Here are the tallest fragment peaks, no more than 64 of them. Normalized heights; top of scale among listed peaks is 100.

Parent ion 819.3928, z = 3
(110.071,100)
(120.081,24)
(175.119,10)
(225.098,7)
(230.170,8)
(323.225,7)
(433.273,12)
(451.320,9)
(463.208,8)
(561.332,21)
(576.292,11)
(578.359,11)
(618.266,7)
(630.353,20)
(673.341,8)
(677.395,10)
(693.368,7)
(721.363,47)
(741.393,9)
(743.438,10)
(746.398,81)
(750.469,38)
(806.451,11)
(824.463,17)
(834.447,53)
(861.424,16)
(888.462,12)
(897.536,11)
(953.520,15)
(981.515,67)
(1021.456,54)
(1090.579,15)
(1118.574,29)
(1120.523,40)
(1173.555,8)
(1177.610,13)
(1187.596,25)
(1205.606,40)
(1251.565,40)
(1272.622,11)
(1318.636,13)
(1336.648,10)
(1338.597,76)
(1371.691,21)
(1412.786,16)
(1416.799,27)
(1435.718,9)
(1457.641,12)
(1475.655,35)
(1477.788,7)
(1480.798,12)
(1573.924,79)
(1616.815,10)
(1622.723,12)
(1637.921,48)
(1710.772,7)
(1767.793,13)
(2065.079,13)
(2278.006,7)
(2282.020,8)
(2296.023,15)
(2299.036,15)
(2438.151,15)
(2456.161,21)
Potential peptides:
- [TMTpro]-QQC[Carbamidomethyl]LFHSMVC[Carbamidomethyl]DGIIQC[Carbamidomethyl]R [secure, 99%]
PTMs: a TMTpro tag on the N-terminus, carbamidomethylation on C3, carbamidomethylation on C10 and carbamidomethylation on C16
Chemical formula: C96[13C]7H167N29[15N]2O30S4
Theoretical neutral mass: 2455.1554 Da
Matched intensity: 66%
Bonds covered: 15 of 16
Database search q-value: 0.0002
Measured neutral mass: 2455.157 Da
Residues the ladder does not order: Q15-C16
Fragment matches: immonium H (110.07) | immonium F (120.08) | y1 (175.12) | HS internal (225.10) | b1 (433.27) | y3 (463.21) | b2 (561.33) | y4 (576.29) | a3 (693.37) | b3 (721.36) | y6 (746.40) | a4 (806.45) | b4 (834.45) | y7 (861.42) | a5 (953.52) | b5 (981.52) | y8 (1021.46) | a6 (1090.58) | b6 (1118.57) | y9 (1120.52) | a7 (1177.61) | b7-18 (1187.60) | b7 (1205.61) | y10 (1251.57) | b8-18 (1318.64) | b8 (1336.65) | y11 (1338.60) | b9 (1435.72) | y12-18 (1457.64) | y12 (1475.66) | y13 (1622.72) | b11 (1710.77) | b12 (1767.79) | prec (2456.16)

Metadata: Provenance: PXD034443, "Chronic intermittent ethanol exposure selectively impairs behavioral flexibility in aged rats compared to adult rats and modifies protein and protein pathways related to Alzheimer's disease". Sample organism: Rattus norvegicus. Conditions of this sample: material: hippocampus; time: aged (70 weeks old at start); tmt mix: ethanol gavage and water gavage rats; fraction: 6. Digest: trypsin. Instrument = Q Exactive HF.